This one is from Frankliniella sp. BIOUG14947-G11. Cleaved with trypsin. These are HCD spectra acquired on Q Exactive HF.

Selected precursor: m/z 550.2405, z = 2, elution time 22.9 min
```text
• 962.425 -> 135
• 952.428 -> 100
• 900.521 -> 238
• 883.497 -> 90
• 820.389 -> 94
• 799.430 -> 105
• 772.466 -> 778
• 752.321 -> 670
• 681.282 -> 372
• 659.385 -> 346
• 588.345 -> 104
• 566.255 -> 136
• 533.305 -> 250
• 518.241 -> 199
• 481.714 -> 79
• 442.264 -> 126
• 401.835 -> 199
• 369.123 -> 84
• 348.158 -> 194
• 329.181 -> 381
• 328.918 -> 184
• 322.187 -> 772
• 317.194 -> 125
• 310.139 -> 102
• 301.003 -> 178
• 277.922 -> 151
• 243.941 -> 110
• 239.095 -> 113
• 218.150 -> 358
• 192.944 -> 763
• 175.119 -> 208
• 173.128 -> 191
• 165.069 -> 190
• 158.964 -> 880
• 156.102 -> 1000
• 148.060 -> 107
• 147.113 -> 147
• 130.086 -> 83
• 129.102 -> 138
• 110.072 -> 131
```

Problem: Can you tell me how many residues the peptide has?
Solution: 8 residues long.

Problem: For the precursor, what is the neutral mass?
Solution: The m/z less the proton mass (1.00728), all multiplied by 2, is 1098.466 Da.

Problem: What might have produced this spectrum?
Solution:
1. M[Oxidation]K[Lactyl]ADEDFR (high, 90%)

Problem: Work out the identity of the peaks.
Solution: 322.19 y2; 752.32 y6; 681.28 y5; 175.12 y1; 518.24 precursor-CH4SO^2+; 348.16 b2; 566.26 y4; 952.43 y7

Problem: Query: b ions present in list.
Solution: b2.

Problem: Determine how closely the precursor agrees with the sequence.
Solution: The calculated value is m/z 550.2399, and the resulting error is +1.2 ppm.